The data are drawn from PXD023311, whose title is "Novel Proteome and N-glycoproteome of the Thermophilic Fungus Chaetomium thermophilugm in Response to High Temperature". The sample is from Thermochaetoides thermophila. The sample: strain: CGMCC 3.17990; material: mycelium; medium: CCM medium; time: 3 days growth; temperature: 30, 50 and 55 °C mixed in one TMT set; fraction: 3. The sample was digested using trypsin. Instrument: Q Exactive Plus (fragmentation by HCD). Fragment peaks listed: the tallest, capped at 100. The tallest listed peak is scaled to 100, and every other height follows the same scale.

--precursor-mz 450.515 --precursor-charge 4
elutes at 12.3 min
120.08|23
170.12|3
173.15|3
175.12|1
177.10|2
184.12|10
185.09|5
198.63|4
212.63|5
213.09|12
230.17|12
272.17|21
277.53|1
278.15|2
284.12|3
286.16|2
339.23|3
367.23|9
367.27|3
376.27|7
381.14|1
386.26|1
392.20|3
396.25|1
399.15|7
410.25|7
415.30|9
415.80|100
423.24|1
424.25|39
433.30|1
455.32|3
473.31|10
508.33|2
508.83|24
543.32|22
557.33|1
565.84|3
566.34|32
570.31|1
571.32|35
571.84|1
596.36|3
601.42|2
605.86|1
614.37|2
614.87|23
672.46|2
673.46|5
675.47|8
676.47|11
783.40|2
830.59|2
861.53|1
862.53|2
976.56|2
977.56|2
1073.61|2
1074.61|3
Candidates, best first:
  (tmt)-HGFPDADPK(tmt)K(tmt)	99%
Modified residues: a TMT 6/10/11-plex tag on the N-terminus, a TMT 6/10/11-plex tag on K9 and a TMT 6/10/11-plex tag on K10
Molecular formula: C74[13C]12H134N17[15N]3O21
Monoisotopic mass: 1798.0346 Da
Share of listed intensity explained: 80%
Cleavages seen: 9 of 9
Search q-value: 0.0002
From protein: Hyaluronan/mRNA-binding protein domain-containing protein (CTHT_0063180, G0SEB7)
Organism: Chaetomium thermophilum
Order taken from the database: none
Identified fragments: 415.80 is y_3++; 424.25 is b_2; 571.32 is b_3; 566.34 is y_6++; 508.83 is y_5++; 120.08 is F immonium; 614.87 is y_7++; 543.32 is a_3; 213.09 is internal PD; 230.17 is intact tag; 184.12 is b_1++; 473.31 is y_4++; 367.23 is b_1; 376.27 is y_1; 399.15 is internal PDAD; 410.25 is y_7+++; 212.63 is b_2++; 185.09 is internal PD-CO; 284.12 is internal PDA; 367.27 is y_2++; 455.32 is internal PK(tmt); 392.20 is b_5++; 339.23 is a_1; 286.16 is b_3++; 783.40 is b_5; 830.59 is y_3; 396.25 is a_2; 557.33 is y_6-H2O++; 277.53 is y_3+++; 605.86 is y_7-H2O++